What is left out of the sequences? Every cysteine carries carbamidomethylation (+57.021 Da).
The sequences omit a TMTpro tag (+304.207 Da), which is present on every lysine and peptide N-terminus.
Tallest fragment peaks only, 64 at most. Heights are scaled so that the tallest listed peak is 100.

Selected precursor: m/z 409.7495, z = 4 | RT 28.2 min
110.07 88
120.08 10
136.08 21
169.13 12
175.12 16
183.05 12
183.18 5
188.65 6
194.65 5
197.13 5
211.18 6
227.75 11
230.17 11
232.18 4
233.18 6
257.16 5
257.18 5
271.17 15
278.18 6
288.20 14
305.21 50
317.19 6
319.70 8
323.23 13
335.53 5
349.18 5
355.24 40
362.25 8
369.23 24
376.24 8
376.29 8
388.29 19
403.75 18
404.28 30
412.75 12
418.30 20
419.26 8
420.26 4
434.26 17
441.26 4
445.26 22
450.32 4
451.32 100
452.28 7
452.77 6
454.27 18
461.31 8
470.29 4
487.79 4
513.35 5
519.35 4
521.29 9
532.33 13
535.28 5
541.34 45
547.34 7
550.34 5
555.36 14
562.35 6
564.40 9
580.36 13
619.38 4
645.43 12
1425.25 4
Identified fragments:
ion	m/z
Imm-H	110.07
internal PV-CO	169.13
internal PV	197.13
b2++	271.17
tag ion	305.21
b3++	319.70
b4++	369.23
a1	376.29
b5-H2O++	403.75
b1	404.28
b5++	412.75
y5-H2O++	441.26
y1	451.32
b6-H2O++	454.27
a2	513.35
b2	541.34
y2	564.40
Rank 1: VHPVSTM(+15.99)IK
Match confidence: 99%
Close rivals: none
Mass error: +0.9 ppm; Matched intensity: 50%; Species: Homo sapiens

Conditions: Derived from Homo sapiens. Sample details: material: cells. Digestion: trypsin. Which fragmentation method? HCD.